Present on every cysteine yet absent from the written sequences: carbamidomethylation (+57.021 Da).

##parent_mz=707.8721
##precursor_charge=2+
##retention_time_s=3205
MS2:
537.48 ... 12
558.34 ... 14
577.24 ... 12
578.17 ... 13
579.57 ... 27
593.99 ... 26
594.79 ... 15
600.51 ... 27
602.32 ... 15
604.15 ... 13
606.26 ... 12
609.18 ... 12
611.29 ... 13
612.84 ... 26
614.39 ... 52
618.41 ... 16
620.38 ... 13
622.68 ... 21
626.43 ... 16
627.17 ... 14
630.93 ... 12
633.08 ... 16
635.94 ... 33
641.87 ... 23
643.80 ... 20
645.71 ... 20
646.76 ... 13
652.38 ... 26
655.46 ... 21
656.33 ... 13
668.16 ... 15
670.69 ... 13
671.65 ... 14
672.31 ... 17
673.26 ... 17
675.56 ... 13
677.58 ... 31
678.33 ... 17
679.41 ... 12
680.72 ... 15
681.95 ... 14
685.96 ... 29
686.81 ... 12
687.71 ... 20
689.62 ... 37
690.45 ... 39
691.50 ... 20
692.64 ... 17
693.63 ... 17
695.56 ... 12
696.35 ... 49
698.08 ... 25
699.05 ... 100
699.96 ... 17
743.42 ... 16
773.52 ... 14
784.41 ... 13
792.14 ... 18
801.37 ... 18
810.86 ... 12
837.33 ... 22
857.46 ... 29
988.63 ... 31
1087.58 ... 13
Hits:
1) VEVVMNEPITQR (near certain, 99%)
Modified residues: none
Formula: C60H103N17O20S
Calculated mass: 1413.7286 Da
Precursor mass error: +0.7 ppm
Matched intensity: 23%
Cleavages seen: 5 of 11
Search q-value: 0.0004
Taxon: Homo sapiens
Residues the ladder does not order: V1-V3, P8-R12
Marked peaks: p-H2O++ (699.05), y5 (614.39), y8 (988.63), y7 (857.46), b7 (801.37), b6 (672.31), y6 (743.42), b5 (558.34), b7-NH3 (784.41), y9 (1087.58)

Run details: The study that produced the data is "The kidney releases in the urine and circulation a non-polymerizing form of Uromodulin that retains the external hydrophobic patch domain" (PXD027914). The material is from Homo sapiens. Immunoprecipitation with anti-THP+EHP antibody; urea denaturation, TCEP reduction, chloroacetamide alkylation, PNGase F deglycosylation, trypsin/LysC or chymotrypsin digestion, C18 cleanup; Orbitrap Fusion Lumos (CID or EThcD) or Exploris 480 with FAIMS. Cleaved with trypsin. Method used for fragmentation: CID. MS2 resolution: low (0.5 m/z tolerance).